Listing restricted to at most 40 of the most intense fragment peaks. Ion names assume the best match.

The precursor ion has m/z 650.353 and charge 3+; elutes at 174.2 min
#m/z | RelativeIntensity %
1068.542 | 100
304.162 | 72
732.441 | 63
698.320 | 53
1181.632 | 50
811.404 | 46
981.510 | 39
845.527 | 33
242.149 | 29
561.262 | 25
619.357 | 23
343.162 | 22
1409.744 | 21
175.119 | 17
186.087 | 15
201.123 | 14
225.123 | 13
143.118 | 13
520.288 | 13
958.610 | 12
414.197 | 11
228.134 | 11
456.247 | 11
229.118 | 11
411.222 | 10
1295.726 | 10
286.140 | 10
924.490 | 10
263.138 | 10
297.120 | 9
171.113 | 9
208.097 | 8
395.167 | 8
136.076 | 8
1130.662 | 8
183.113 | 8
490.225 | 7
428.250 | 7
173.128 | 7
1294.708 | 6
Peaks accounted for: {"y10": 1068.542, "y2": 304.162, "y6": 698.320, "y11": 1181.632, "y7": 811.404, "y9": 981.510, "b2": 242.149, "y5": 561.262, "int NLD": 343.162, "y13": 1409.744, "y1": 175.119, "int AN": 186.087, "int LS": 201.123, "b2-NH3": 225.123, "int GI-CO": 143.118, "int ANLD": 414.197, "int NL": 228.134, "int NLDL": 456.247, "int LD": 229.118, "y8": 924.490, "int GI": 171.113, "int HAAD": 395.167, "int LS-H2O": 183.113, "y4": 490.225, "int LS-CO": 173.128, "y12": 1294.708}
Matches:
1. LQANLDLLSGILHAADER: 0.99
Mods: none
Elemental formula: C84H141N25O28
Share of listed intensity explained: 74%
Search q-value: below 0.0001
From protein: 26S proteasome subunit S9, putative (A0A3Q0KGQ2)
Measured neutral mass: 1948.037 Da
Stretches of unproven order: L1-Q2, A3-L5, A15-D16

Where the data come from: Origin (species): Schistosoma mansoni. Sample details: material: male head; time: adult, 45 days after mouse infection; sex: male. Proteins were digested with trypsin.